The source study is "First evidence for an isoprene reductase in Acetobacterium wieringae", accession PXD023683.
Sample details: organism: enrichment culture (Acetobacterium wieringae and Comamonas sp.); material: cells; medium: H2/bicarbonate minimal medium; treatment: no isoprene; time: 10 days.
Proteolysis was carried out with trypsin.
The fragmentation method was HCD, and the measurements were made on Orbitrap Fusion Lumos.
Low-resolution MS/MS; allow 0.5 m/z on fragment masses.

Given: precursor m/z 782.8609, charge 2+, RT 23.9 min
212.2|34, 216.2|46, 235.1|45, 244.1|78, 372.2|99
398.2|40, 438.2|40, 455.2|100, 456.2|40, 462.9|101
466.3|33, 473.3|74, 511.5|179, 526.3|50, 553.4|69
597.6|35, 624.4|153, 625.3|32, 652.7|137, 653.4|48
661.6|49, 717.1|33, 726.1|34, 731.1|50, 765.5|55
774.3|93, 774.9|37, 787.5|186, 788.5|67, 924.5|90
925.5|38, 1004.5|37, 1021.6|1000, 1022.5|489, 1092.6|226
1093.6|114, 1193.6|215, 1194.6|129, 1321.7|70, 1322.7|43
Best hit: NEQTAPHYASGYAR
Probability correct: 99%
Formula: C67H97N21O23
Error: +0.4 ppm
Bonds covered: 10 of 13
Measured neutral mass: 1563.707 Da
Assignments:
  216.2 a2
  244.1 b2
  372.2 b3
  455.2 b4-H2O
  462.9 y8++
  466.3 y4
  473.3 b4
  511.5 y9++
  526.3 b5-H2O
  553.4 y5
  597.6 y11++
  624.4 y6
  625.3 y6 M+1
  661.6 y12++
  717.1 y13-H2O++
  726.1 y13++
  787.5 y7
  788.5 y7 M+1
  924.5 y8
  925.5 y8 M+1
  1004.5 y9-NH3
  1021.6 y9
  1022.5 y9 M+1
  1092.6 y10
  1093.6 y10 M+1
  1193.6 y11
  1194.6 y11 M+1
  1321.7 y12
  1322.7 y12 M+1